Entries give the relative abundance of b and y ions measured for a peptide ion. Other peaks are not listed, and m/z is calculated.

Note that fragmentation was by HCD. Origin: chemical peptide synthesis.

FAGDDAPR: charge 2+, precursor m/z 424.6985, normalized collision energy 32
175.119 <18.0> y1
219.113 <19.0> b2
272.172 <12.0> y2
276.134 <2.0> b3
343.209 <56.0> y3
458.236 <40.0> y4
573.263 <8.0> y5
630.284 <100.0> y6
701.321 <60.0> y7

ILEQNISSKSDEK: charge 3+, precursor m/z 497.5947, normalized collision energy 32
147.113 <23.3> y1
227.175 <36.7> b2
276.155 <50.0> y2
390.690 <3.3> y7(2+)
391.182 <3.3> y3
447.232 <3.3> y8(2+)
478.214 <20.0> y4
568.283 <26.7> y10(2+)
598.320 <96.7> b5
606.309 <10.0> y5
608.314 <13.3> b11(2+)
632.804 <76.7> y11(2+)
689.346 <73.3> y12(2+)
693.341 <23.3> y6
780.373 <100.0> y7
893.457 <20.0> y8
1007.500 <33.3> y9
1135.559 <10.0> y10